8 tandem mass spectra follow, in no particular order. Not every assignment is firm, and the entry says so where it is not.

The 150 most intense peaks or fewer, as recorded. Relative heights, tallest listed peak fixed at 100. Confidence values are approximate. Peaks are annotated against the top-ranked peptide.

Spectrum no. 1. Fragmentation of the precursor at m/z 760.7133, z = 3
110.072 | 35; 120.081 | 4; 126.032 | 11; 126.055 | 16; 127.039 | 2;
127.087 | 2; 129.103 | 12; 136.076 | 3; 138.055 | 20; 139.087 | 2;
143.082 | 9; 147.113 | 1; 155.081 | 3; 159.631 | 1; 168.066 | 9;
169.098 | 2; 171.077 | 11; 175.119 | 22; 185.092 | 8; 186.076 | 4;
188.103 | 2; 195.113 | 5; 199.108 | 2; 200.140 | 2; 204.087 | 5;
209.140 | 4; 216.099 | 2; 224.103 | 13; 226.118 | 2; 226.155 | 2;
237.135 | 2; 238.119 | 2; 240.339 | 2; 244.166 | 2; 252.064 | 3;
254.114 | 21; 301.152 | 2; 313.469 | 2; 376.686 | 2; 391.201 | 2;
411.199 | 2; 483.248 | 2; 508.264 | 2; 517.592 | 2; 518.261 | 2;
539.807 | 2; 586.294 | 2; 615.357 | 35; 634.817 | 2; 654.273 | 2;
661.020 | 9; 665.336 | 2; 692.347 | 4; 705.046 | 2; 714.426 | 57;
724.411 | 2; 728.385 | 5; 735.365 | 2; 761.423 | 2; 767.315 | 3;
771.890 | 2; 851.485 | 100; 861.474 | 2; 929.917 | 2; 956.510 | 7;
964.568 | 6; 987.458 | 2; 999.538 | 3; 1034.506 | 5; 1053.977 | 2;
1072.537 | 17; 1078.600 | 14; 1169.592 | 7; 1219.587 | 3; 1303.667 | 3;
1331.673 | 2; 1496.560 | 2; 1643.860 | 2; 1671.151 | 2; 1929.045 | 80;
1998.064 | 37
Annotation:
110.072  imm H
169.098  internal PA
175.119  y1
185.092  b2
209.140  internal HV-28
237.135  internal HV
254.114  b3-98
301.152  internal SVN
539.807  y9(2+)
615.357  y5
665.336  internal PARNPE
692.347  b7-98
714.426  y6
851.485  y7
956.510  y17-17(2+)
964.568  y8
999.538  y18-98(2+)
1331.673  b13-98
1929.045  y17
1998.064  y18-98
Assignment: SPS(ph)PARNPESVNIHVNNLVR
Conf.: strong
Formula: C93H155N32O33P | Calculated monoisotopic mass: 2279.1172 Da | Bond coverage: 8 of 19 | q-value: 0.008 | Stretches of unproven order: S1-P2, P4-V11, N16-V19

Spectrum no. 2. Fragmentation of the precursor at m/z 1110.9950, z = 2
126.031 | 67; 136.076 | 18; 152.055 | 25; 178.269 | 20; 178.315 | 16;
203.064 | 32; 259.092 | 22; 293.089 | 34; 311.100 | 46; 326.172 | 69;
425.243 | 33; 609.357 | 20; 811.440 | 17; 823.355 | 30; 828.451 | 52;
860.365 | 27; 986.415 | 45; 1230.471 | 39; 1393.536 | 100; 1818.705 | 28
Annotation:
136.076  imm Y
203.064  b2
259.092  internal EE
326.172  internal PID
425.243  internal PIDV
609.357  internal PIDVAL
823.355  b7
828.451  y8
986.415  b8
1230.471  b10
1393.536  b11
Assignment: SDKYEEAYEDYPIDVALNS
Conf.: strong
Formula: C98H141N21O38 | Calculated monoisotopic mass: 2219.9746 Da | Bond coverage: 5 of 18 | Stretches of unproven order: S1-D2, K3-A7, E9-D10, P12-S19

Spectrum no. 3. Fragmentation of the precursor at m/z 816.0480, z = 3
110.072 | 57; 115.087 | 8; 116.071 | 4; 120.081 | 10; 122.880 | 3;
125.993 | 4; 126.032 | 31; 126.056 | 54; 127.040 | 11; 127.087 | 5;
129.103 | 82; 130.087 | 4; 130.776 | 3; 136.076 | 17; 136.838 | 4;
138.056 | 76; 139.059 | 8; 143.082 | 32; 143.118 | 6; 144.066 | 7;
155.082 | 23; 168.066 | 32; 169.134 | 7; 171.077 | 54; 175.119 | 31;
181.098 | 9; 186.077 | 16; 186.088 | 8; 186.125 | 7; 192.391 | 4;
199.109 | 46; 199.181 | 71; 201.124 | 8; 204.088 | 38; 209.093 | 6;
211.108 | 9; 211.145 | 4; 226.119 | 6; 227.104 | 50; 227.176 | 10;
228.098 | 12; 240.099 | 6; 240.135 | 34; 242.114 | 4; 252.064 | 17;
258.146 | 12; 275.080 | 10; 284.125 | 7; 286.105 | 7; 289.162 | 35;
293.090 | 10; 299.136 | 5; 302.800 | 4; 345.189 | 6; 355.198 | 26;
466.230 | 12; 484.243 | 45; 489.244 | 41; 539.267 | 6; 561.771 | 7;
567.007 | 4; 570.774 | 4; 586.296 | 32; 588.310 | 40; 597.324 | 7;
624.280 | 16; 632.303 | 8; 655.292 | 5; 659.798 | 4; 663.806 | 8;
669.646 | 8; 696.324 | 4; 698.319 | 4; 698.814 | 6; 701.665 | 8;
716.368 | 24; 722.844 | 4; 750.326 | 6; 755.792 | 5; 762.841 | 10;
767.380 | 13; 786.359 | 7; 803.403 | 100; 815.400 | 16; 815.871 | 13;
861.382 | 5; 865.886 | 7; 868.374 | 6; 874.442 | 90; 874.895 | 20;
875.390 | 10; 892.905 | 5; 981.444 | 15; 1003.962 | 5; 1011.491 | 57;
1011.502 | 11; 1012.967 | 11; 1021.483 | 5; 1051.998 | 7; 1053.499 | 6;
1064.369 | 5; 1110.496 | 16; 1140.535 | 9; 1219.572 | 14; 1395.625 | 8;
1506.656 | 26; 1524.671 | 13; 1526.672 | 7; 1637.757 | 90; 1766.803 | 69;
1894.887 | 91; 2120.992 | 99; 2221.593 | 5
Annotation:
110.072  imm H
175.119  y1
199.109  internal PE-28
199.181  a2
209.093  internal PE-18
211.145  internal LP
227.104  internal PE
227.176  b2
240.135  internal EK-18
258.146  internal EK
289.162  y2
355.198  internal PEK
484.243  internal PEKE
489.244  y4
561.771  y10-18(2+)
570.774  y10(2+)
588.310  y5
597.324  internal PEKEI
655.292  y12-17(2+)
663.806  y12(2+)
698.319  y13-98(2+)
716.368  y6
762.841  y14-98(2+)
786.359  b13(2+)
803.403  y7
868.374  y15(2+)
874.442  y8
1011.491  y9
1140.535  y10
1395.625  y13-98
1524.671  y14-98
1637.757  y15-98
1766.803  y16-98
1894.887  y17-98
2120.992  y19-98
Assignment: ILPEKEIES(ph)GEEHASQVAENR selected as M+1
Conf.: very strong
Formula: C99H162N29O41P | Calculated monoisotopic mass: 2444.1221 Da | Bond coverage: 12 of 20 | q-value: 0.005 | Stretches of unproven order: P3-E6, I7-S9, G10-E11, A18-E19

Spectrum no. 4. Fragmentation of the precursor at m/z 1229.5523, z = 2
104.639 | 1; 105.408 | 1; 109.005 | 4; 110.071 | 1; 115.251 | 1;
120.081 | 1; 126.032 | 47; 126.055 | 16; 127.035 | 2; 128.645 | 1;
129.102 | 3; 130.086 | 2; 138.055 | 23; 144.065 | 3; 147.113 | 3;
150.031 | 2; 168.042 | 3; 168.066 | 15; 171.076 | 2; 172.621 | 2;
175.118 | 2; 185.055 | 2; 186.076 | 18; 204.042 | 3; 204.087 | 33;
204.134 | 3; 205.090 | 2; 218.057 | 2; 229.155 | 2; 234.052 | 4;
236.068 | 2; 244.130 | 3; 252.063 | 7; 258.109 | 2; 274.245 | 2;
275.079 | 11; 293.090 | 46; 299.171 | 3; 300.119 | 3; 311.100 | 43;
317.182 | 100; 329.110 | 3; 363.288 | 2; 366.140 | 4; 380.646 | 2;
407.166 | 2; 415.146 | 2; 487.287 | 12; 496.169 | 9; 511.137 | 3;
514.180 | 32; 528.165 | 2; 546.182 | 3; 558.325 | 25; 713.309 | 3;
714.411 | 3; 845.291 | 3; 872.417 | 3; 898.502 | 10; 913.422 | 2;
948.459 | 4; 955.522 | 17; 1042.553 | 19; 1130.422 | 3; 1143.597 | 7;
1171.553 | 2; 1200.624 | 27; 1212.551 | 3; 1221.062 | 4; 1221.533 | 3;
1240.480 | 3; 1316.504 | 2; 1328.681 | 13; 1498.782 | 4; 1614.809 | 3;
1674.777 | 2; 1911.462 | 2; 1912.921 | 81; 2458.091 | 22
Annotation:
129.102  y1-18
130.086  y1-17
147.113  y1
171.076  internal P(ox)G
204.134  y2
244.130  internal SGV
258.109  internal GSP(ox)
299.171  y3-18
300.119  internal P(ox)GE
317.182  y3
415.146  internal P(ox)GED
487.287  y5
528.165  b6-18
546.182  b6
558.325  y6
714.411  y8
845.291  b9
898.502  y10
948.459  y21-17(2+)
955.522  y11
1042.553  y12
1130.422  b12
1143.597  y13
1200.624  y14
1240.480  b13-18
1328.681  y15
1498.782  y17
1912.921  y21
2458.091  parent
Assignment: NGDDGSP(ox)GEDGLQGTSGPSGVAGLP(ox)GK
Conf.: moderate

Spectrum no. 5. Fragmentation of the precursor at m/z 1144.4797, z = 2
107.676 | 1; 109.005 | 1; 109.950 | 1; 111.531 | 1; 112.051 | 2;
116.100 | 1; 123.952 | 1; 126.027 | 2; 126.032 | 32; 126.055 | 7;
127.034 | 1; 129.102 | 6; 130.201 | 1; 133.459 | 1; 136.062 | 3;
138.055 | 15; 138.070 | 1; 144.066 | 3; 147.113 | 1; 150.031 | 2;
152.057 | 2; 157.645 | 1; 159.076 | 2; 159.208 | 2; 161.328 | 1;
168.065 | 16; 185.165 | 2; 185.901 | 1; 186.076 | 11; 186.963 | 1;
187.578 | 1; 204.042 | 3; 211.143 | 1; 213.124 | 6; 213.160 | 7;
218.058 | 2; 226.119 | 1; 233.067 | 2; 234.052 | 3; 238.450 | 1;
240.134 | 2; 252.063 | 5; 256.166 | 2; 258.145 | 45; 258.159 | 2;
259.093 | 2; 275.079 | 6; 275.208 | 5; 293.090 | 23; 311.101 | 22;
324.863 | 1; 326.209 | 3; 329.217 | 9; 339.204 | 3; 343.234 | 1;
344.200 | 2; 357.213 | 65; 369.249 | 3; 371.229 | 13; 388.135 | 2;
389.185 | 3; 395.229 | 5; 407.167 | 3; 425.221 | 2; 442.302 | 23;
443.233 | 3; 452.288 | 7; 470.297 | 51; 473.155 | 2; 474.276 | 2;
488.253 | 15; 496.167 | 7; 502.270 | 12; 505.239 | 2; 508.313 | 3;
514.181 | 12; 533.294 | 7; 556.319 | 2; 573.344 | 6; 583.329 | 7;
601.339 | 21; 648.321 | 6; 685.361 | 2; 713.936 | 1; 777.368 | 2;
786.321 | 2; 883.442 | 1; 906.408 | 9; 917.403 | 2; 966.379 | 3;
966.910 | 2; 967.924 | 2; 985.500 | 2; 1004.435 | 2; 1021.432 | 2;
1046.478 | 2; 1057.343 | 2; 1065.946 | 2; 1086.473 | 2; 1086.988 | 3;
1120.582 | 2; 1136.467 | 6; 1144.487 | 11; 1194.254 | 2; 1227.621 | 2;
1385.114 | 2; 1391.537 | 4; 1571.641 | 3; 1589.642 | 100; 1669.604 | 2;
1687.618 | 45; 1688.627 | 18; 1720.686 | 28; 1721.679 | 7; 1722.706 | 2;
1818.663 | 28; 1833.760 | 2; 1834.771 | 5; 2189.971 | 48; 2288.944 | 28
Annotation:
129.102  y1-18
147.113  y1
159.076  b2
185.165  internal VI-28
213.160  internal VI
240.134  b3-18
256.166  internal GVV
258.145  b3
259.093  internal EE
275.208  y2
329.217  a4
339.204  b4-18
344.200  internal VIM
357.213  b4
369.249  internal GVVI
442.302  a5
443.233  internal IMPT
452.288  b5-18
470.297  b5
533.294  y4
573.344  a6
583.329  b6-18
601.339  b6
648.321  y5
777.368  y6
906.408  y7
966.379  y16(2+)
985.500  b10
1021.432  y8
1136.467  y9
1144.487  parent(2+)
1391.537  y12-98
1589.642  y14-98
1669.604  y14-18
1687.618  y14
1688.627  y14 iso1
1720.686  y15-98
1721.679  y15-98 iso1
1818.663  y15
1833.760  y16-98
Assignment: TGVVIMPTGES(ph)DDEEDEEKK
Conf.: very strong
Formula: C90H147N22O43PS | Calculated monoisotopic mass: 2286.9451 Da | Bond coverage: 14 of 19 | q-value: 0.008 | Stretches of unproven order: T1-G2, P7-E10

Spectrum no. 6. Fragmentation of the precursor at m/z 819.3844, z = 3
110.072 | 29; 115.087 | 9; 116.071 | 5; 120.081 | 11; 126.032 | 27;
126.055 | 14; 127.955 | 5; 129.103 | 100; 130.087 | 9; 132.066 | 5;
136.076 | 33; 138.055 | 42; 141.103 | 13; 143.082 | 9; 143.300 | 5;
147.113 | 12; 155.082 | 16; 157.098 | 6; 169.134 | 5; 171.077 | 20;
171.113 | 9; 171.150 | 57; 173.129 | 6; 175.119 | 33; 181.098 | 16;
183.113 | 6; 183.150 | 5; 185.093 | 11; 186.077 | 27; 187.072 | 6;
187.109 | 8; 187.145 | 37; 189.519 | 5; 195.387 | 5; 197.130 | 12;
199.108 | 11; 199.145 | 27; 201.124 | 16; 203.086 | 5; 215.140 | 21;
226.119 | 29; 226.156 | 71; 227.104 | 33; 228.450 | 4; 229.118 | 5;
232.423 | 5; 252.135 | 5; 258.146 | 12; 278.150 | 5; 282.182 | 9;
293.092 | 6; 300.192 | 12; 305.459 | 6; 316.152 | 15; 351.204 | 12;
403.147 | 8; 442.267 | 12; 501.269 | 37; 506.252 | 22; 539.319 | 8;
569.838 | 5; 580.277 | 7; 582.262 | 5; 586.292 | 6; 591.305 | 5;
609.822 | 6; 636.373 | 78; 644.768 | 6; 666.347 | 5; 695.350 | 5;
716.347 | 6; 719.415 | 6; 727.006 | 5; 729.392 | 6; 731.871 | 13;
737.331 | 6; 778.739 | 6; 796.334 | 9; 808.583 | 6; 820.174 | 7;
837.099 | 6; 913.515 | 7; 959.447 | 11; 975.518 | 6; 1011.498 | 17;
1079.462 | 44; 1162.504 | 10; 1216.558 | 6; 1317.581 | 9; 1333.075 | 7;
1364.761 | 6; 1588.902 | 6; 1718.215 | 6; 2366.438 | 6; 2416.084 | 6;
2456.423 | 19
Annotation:
116.071  y2-17(2+)
129.103  y1-18
130.087  y1-17
147.113  y1
173.129  a2
183.113  b2-18
201.124  b2
316.152  b3
442.267  y4
506.252  y9(2+)
539.319  y5
569.838  y11-98(2+)
609.822  y11-18(2+)
636.373  y6
719.415  y7-98
731.871  y13(2+)
913.515  y9-98
1011.498  y9
1317.581  b12
1364.761  y13-98
Assignment: VTDMM(ox)ETGIPEPKPPT(ph)PPPPTK
Conf.: moderate
Close rivals: VTDM(ox)METGIPEPKPPT(ph)PPPPTK [very weak]

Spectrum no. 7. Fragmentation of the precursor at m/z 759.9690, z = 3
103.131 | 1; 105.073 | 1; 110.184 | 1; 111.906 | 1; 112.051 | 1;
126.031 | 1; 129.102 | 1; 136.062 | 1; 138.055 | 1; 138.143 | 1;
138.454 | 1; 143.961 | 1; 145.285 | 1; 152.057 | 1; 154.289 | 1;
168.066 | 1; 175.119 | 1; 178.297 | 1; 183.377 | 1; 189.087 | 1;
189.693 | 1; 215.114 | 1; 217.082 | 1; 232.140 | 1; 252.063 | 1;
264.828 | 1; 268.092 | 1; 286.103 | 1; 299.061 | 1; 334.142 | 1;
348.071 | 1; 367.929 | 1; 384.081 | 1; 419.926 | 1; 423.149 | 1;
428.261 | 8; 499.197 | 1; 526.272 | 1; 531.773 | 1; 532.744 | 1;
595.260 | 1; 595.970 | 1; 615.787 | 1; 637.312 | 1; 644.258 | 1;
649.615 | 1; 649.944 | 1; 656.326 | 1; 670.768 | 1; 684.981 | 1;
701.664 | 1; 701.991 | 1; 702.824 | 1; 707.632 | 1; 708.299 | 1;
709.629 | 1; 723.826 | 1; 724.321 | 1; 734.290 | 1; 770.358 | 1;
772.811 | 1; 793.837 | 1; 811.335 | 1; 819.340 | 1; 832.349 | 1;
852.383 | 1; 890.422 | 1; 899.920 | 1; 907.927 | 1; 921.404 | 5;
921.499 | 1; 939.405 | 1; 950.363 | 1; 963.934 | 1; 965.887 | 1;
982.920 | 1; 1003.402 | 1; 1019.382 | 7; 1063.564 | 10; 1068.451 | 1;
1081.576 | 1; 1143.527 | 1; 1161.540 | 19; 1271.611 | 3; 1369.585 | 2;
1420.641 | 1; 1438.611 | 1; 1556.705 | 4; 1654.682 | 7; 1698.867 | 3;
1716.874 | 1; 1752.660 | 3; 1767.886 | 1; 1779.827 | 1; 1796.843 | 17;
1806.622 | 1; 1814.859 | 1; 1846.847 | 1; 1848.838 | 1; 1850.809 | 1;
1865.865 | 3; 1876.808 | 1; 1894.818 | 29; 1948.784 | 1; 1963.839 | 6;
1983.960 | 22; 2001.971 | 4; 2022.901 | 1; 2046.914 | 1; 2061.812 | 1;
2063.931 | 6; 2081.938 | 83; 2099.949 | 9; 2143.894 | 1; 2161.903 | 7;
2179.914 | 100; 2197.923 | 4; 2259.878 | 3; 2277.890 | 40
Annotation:
175.119  y1
189.087  a2
215.114  y2-17
217.082  b2
232.140  y2
286.103  b3-98
384.081  b3
428.261  y4
532.744  y9(2+)
595.260  y5
615.787  y11-98(2+)
723.826  y13-98(2+)
724.321  y13-98(2+) iso1
734.290  b6
772.811  y13(2+)
811.335  y7
852.383  b8-98
939.405  y16-17(2+)
950.363  b8
1003.402  b18-98(2+)
1019.382  b9-98
1063.564  y10-98
1143.527  y10-18
1161.540  y10
1369.585  b12-98
1752.660  b15-98
1796.843  y16-98
1876.808  y16-18
1894.818  y16
1948.784  b17-98
1963.839  y17-98
2061.812  y17
2277.890  parent
Assignment: SES(ph)PPRSES(ph)PPRSES(ph)PVGR
Conf.: weak
Close rivals: S(ph)ESPPRSES(ph)PPRSES(ph)PVGR [very weak]; SES(ph)PPRSES(ph)PPRS(ph)ESPVGR [very weak]; SES(ph)PPRS(ph)ESPPRSES(ph)PVGR [very weak]

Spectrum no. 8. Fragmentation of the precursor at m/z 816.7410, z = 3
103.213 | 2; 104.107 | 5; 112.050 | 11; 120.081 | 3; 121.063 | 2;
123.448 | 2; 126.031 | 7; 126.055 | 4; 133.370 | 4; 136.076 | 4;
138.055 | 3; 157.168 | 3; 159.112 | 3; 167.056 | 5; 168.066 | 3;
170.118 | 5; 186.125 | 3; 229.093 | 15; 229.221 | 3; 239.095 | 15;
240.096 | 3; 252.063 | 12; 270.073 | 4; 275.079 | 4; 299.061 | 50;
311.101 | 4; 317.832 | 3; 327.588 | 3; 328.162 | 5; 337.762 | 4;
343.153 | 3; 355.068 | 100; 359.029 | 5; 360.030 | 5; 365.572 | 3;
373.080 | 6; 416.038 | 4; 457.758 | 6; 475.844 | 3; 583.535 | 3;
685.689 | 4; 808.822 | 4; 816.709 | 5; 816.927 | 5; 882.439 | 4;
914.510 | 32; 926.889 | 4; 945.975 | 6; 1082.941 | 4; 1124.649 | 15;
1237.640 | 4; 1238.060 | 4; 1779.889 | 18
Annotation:
136.076  imm Y
229.093  b2
328.162  b3
457.758  y8(2+)
914.510  y8
945.975  y17-17(2+)
1124.649  y10
1779.889  y16
Assignment: NNVNVQPNENNSPIPGYLSLHK
Conf.: weak

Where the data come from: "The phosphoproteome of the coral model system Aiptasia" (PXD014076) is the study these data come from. Species sampled: Exaiptasia diaphana. The digestion used trypsin. These are deconvoluted peaks, so an ion of higher charge, the precursor included, can appear at its 1+ m/z.